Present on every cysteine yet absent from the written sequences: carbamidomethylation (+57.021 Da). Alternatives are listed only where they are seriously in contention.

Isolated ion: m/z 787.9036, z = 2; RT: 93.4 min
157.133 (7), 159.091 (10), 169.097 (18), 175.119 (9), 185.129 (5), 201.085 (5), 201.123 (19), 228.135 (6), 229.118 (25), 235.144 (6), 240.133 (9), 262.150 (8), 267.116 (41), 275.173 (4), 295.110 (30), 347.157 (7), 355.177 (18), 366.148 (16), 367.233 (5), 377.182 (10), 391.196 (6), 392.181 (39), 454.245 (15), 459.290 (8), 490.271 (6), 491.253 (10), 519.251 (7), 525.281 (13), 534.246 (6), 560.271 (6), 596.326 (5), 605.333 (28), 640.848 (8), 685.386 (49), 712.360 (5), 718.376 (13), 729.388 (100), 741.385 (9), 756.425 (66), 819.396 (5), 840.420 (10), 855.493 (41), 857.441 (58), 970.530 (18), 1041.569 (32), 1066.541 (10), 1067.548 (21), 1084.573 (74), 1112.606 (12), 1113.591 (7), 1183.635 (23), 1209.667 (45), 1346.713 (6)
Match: DLYVNIQPLQESR, fairly high
Bonds covered: 10 of 12 | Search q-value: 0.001 | Precursor neutral mass: 1573.793 Da | Residues the ladder does not order: D1-L2, P8-L9
Peak identities:
175.119,y1
201.123,a2
228.135,internal NI
229.118,b2
262.150,y2
377.182,internal YVN
391.196,y3
392.181,b3
491.253,b4
519.251,y4
712.360,y6-NH3
718.376,b6
729.388,y6
840.420,y7-NH3
857.441,y7
970.530,y8
1067.548,y9-NH3
1084.573,y9
1183.635,y10
1346.713,y11
Probable co-eluting peptide: MYAPAWVAPEALQK [z=2] - y2 275.173, b2 295.110, b3 366.148, y4 459.290, y6 685.386, y7 756.425, y8 855.493, y9 1041.569, y10 1112.606, y11 1209.667

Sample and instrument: Origin (species): Cricetulus griseus. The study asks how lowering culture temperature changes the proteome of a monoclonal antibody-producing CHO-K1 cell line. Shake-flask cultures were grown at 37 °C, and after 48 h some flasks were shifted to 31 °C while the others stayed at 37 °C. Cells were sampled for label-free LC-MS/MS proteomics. Enzymatic digestion was performed using trypsin. These are HCD spectra acquired on Orbitrap Eclipse.